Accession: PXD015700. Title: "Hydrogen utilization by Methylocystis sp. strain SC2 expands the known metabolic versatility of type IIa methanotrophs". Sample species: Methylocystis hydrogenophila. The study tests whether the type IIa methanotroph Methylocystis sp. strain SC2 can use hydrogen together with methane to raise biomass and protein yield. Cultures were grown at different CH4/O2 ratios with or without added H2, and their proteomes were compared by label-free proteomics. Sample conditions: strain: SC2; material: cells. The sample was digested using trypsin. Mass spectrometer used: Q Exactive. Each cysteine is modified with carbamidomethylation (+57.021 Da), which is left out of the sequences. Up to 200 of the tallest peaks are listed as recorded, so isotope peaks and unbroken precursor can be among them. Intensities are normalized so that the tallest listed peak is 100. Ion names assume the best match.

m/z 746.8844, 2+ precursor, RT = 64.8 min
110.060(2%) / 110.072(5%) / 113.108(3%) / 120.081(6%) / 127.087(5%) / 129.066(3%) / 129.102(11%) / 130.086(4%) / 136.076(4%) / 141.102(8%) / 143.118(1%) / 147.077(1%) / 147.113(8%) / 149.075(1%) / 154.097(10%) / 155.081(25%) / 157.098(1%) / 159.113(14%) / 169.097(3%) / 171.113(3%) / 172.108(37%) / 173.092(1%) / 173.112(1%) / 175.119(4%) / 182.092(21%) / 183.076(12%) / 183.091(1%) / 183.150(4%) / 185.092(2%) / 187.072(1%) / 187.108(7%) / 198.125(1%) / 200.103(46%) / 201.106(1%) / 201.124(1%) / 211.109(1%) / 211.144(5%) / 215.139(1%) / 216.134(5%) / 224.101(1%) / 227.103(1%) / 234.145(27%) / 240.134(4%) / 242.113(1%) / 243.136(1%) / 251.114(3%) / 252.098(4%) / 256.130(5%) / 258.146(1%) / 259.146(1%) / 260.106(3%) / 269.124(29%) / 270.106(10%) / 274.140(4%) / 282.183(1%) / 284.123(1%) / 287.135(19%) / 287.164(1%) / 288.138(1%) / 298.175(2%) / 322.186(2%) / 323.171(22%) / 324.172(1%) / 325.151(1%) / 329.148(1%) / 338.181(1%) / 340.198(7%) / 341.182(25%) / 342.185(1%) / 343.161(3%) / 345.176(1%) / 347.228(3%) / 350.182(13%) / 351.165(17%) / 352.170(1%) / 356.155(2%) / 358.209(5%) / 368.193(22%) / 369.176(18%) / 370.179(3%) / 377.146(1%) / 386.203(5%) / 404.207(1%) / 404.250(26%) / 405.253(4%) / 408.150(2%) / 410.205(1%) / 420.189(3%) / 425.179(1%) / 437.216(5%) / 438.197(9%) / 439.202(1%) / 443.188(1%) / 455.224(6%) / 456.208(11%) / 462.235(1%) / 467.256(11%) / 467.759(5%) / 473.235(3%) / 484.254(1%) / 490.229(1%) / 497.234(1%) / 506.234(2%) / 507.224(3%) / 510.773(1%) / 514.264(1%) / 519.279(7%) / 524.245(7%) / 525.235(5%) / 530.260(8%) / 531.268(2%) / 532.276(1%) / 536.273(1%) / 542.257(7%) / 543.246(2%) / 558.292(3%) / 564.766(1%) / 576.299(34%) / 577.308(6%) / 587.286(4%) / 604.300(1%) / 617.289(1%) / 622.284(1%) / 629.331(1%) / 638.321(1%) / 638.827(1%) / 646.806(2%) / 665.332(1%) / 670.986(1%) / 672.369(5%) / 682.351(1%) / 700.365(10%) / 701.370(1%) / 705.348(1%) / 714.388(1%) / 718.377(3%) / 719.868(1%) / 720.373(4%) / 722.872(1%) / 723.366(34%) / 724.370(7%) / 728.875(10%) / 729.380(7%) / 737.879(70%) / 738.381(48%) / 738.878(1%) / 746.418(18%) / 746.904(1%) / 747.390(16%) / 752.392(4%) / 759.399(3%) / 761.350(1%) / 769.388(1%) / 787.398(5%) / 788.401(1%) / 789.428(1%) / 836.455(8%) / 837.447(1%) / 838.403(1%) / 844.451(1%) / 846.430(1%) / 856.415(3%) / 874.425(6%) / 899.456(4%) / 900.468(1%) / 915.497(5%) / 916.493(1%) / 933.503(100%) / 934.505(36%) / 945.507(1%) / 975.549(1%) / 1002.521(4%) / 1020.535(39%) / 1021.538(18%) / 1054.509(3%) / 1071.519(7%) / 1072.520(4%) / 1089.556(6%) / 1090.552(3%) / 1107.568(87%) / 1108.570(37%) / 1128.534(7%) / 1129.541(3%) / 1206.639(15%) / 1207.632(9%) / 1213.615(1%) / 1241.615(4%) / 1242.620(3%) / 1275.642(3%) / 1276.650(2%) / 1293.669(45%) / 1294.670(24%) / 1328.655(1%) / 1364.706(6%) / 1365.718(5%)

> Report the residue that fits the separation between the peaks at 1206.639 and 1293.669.
A residue mass of 87.032, that of serine (S), matches the observed gap of 87.030.

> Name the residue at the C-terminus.
K, that is, lysine.

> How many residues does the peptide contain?
The peptide is 15 residues long.

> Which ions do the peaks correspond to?
* 147.113 = y1 +K
* 234.145 = y2 +S
* 347.228 = y3 +I
* 404.250 = y4 +G
* 519.279 = y5 +D
* 576.299 = y6 +G
* 723.366 = y7 +F
* 836.455 = y8 +L
* 933.503 = y9 +P
* 467.256 = y9²⁺
* 1020.535 = y10 +S
* 510.773 = y10²⁺
* 1107.568 = y11 +S
* 1206.639 = y12 +V
* 1293.669 = y13 +S
* 1364.706 = y14 +A
* 200.103 = b2 +QA
* 287.135 = b3 +S
* 386.203 = b4 +V
* 473.235 = b5 +S
* 129.102 = y1-H2O
* 130.086 = y1-NH3
* 216.134 = y2-H2O
* 558.292 = y6-H2O
* 915.497 = y9-H2O
* 1002.521 = y10-H2O
* 1089.556 = y11-H2O
* 182.092 = b2-H2O
* 183.076 = b2-NH3
* 269.124 = b3-H2O
* 270.106 = b3-NH3
* 368.193 = b4-H2O
* 369.176 = b4-NH3
* 455.224 = b5-H2O
* 456.208 = b5-NH3
* 542.257 = b6-H2O
* 543.246 = b6-NH3
* 752.392 = b8-H2O
* 899.456 = b9-H2O
* 1071.519 = b11-H2O
* 1128.534 = b12-H2O
* 1241.615 = b13-H2O
* 1328.655 = b14-H2O
* 172.108 = a2
* 358.209 = a4
* 737.879 = prec-H2O²⁺
* 143.118 = int GI-CO
* 157.098 = int SP-CO
* 159.113 = int SV-CO
* 169.097 = int SV-H2O
* 171.113 = int GI
* 183.150 = int PL-CO
* 185.092 = int SP
* 187.108 = int SV
* 201.124 = int IS
* 211.144 = int PL
* 240.134 = int ASV-H2O
* 256.130 = int SVS-H2O
* 258.146 = int ASV
* 274.140 = int SVS
* 298.175 = int SPL
* 343.161 = int GDGI
* 345.176 = int ASVS
* 377.146 = int FGDG
* 530.260 = int PLFGD
* 587.286 = int PLFGDG
* 120.081 = imm F
* 173.112 = a2 13C
* 201.106 = b2 13C
* 288.138 = b3 13C
* 370.179 = b4-NH3 13C
* 405.253 = y4 13C
* 467.759 = y9²⁺ 13C
* 531.268 = int PLFGD 13C
* 577.308 = y6 13C
* 724.370 = y7 13C
* 738.381 = prec-H2O²⁺ 13C
* 738.878 = prec-H2O²⁺ 13C2
* 916.493 = y9-H2O 13C
* 934.505 = y9 13C
* 1021.538 = y10 13C
* 1072.520 = b11-H2O 13C
* 1090.552 = y11-H2O 13C
* 1108.570 = y11 13C
* 1129.541 = b12-H2O 13C
* 1207.632 = y12 13C
* 1242.620 = b13-H2O 13C
* 1294.670 = y13 13C
* 1365.718 = y14 13C

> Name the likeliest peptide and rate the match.
QASVSSPLFGDGISK
Estimated probability: 99%

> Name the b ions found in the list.
b2, b3, b4 and b5.

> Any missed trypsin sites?
No missed sites.

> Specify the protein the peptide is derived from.
Glutamate synthase [NADPH] large chain (EHO51_08370, A0A3G8M7E8, Methylocystis rosea), residues 288 to 302.

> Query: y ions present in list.
y1, y2, y3, y4, y5, y6, y7, y8, y9, y10, y11, y12, y13 and y14.